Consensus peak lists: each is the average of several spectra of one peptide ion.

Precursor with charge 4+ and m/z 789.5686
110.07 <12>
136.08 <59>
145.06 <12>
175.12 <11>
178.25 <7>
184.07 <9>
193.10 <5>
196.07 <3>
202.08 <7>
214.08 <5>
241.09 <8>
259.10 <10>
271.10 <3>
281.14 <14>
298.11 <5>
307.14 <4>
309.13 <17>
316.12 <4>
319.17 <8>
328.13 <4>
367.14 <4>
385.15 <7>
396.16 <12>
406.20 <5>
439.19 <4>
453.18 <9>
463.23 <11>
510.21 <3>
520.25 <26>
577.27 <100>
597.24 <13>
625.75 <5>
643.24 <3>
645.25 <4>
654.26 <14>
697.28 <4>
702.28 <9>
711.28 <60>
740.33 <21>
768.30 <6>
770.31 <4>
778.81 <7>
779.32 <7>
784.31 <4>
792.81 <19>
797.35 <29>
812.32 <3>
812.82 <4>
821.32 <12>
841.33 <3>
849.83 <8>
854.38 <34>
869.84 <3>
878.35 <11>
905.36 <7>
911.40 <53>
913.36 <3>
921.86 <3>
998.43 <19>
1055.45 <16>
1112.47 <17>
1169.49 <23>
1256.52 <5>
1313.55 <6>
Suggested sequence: GGGHSGGSGGGHSGGSGGNYGGGSGSGGGSGGGYGGGSGSR (near certain)
Share of listed intensity explained: 89%
Bond coverage: 30 of 40
Taxon: Homo sapiens
Matched peaks:
| m/z | ion |
|---|---|
| 577.27 | y7 |
| 711.28 | b10 |
| 136.08 | immonium Y |
| 911.40 | y11 |
| 854.38 | y10 |
| 797.35 | y9 |
| 520.25 | y6 |
| 1169.49 | y15 |
| 740.33 | y8 |
| 998.43 | y12 |
| 792.81 | b20^2 |
| 309.13 | b4 |
| 1112.47 | y14 |
| 1055.45 | y13 |
| 654.26 | b9 |
| 281.14 | a4 |
| 597.24 | b8 |
| 110.07 | immonium H |
| 396.16 | b5 |
| 145.06 | internal SG |
| 821.32 | b21^2 |
| 878.35 | b23^2 |
| 175.12 | y1 |
| 463.23 | y5 |
| 259.10 | internal GGSG |
| 702.28 | b19-18^2 |
| 453.18 | b6 |
| 184.07 | internal SGG-18 |
| 319.17 | y3 |
| 849.83 | b22^2 |
| 905.36 | b12 |
| 202.08 | internal SGG |
| 768.30 | b11 |
| 1313.55 | y17 |
| 625.75 | b17^2 |
| 406.20 | y4 |
| 1256.52 | y16 |
| 316.12 | internal SGGN |
| 812.82 | b21-17^2 |
| 645.25 | b18-18^2 |
| 784.31 | b20-17^2 |
| 841.33 | b22-17^2 |
| 812.32 | b21-18^2 |
| 869.84 | b23-17^2 |
| 921.86 | b24^2 |
| 510.21 | b7 |

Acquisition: Taxonomy: Homo sapiens. The fragmentation method was HCD.